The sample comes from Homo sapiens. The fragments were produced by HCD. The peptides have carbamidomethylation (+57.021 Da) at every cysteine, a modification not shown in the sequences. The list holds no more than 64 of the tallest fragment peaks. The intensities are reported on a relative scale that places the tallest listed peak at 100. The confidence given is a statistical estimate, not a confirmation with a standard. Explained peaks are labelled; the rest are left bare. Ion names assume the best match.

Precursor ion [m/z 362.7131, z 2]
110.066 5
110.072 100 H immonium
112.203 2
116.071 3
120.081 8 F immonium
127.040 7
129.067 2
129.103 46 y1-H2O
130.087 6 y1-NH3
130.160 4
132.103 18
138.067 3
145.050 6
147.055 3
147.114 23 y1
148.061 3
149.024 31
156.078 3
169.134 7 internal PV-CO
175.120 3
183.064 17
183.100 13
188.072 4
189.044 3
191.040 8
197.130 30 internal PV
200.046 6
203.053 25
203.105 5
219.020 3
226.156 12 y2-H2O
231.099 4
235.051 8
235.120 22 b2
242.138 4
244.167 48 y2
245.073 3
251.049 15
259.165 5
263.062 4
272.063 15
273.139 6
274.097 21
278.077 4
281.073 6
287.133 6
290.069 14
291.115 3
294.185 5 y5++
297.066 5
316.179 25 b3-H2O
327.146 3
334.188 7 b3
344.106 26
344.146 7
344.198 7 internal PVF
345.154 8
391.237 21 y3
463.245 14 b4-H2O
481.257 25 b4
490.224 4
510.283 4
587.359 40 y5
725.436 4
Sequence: HPVFPK (prob. 0.95)
PTMs: none
Molecular formula: C36H53N9O7
Calculated monoisotopic mass: 723.4068 Da
Precursor mass error: +6.7 ppm
Cleavages seen: 5 of 5
Protein: FMR1-interacting protein NUFIP2 (NUFIP2, Q7Z417)
Residues: 558-563
Taxon: Homo sapiens
Stretches of unproven order: none